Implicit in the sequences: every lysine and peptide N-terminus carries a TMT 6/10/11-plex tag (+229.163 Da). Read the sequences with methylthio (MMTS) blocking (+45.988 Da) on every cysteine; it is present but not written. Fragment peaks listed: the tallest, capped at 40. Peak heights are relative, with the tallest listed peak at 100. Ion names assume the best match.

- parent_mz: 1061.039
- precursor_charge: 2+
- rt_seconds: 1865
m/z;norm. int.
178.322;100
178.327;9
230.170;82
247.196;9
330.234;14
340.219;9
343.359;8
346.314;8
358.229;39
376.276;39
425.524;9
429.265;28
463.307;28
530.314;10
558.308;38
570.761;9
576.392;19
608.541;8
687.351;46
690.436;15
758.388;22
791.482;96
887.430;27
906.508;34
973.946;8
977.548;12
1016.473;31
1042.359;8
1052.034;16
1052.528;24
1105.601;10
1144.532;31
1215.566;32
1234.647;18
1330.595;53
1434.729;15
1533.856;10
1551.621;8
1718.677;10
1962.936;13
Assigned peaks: 376.276 -> y1 +K, 463.307 -> y2 +S, 576.392 -> y3 +L, 690.436 -> y4 +N, 791.482 -> y5 +T, 906.508 -> y6 +N(+0.98), 977.548 -> y7 +A, 1105.601 -> y8 +Q, 1234.647 -> y9 +E, 1434.729 -> y11 +AE, 358.229 -> b1 +Q, 429.265 -> b2 +A, 558.308 -> b3 +E, 687.351 -> b4 +E, 758.388 -> b5 +A, 887.430 -> b6 +E, 1016.473 -> b7 +E, 1144.532 -> b8 +Q, 1215.566 -> b9 +A, 1330.595 -> b10 +N(+0.98), 330.234 -> a1, 530.314 -> a3, 1052.034 -> prec-H2O 2+, 1052.528 -> prec-NH3 2+, 230.170 -> cleaved tag
Rank 1: QAEEAEEQAN(+0.98)TNLSK
Match confidence: 99%
Mods: deamidation on N10; Formula: C82[13C]8H147N21[15N]2O35; Calculated monoisotopic mass: 2120.0639 Da; Intensity explained: 78%; Cleavages seen: 14 of 14; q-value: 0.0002; Residues the ladder does not order: none

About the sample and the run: The sample comes from Mus musculus. Enzymatic digestion was performed using trypsin. The spectra were recorded on Orbitrap Fusion Lumos.